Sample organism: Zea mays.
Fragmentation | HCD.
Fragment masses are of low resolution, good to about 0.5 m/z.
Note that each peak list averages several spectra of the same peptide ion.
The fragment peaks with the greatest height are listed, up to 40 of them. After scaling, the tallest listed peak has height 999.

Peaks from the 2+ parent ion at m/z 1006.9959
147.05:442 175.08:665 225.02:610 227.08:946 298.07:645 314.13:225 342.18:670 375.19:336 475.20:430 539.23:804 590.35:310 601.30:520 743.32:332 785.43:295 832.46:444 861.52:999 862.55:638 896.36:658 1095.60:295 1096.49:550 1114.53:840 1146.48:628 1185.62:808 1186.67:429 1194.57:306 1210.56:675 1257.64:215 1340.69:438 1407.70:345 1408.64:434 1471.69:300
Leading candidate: ILDSLNFNSLIEDGSTM[Oxidation]K (probable)
Modifications: oxidation on M17; Calculated monoisotopic mass: 2011.9772 Da; Cleavages seen: 8 of 17
Identified fragments:
147.05 y1+
539.23 y5+
896.36 y8+
1096.49 y10+
1210.56 y11+
1471.69 y13+
227.08 b2+
342.18 b3+
785.43 b7-H2O+
314.13 a3+